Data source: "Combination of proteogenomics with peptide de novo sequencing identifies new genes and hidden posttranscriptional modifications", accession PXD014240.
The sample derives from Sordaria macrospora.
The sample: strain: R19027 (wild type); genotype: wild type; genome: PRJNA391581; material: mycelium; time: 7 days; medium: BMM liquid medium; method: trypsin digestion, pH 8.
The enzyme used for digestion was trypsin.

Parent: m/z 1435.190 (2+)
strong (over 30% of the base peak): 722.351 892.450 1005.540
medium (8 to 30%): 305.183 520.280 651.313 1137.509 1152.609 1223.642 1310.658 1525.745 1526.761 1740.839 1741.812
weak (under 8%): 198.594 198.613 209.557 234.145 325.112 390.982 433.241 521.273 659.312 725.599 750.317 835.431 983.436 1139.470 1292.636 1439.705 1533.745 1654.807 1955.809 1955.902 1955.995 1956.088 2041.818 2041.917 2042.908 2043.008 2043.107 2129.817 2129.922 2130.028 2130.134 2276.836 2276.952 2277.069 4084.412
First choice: LFTSGSFSSSQSQSQSAFIGLAMSQASK
ID confidence: 99%
Runners-up: none found
Mods: none | Calculated monoisotopic mass: 2868.3600 Da | Explained intensity: 73% | Backbone bonds with an ion: 17 of 27 | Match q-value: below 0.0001 | Order taken from the database: L1-S6, S9-Q11, S12-Q13, S14-Q15, S27-K28
Annotated peaks:
  234.145 y_2
  305.183 y_3
  433.241 y_4
  520.280 y_5
  651.313 y_6
  722.351 y_7
  835.431 y_8
  892.450 y_9
  983.436 b_10-H2O
  1005.540 y_10
  1152.609 y_11
  1223.642 y_12
  1310.658 y_13
  1525.745 y_15
  1740.839 y_17
  2043.008 y_20
  2130.028 y_21
  2277.069 y_22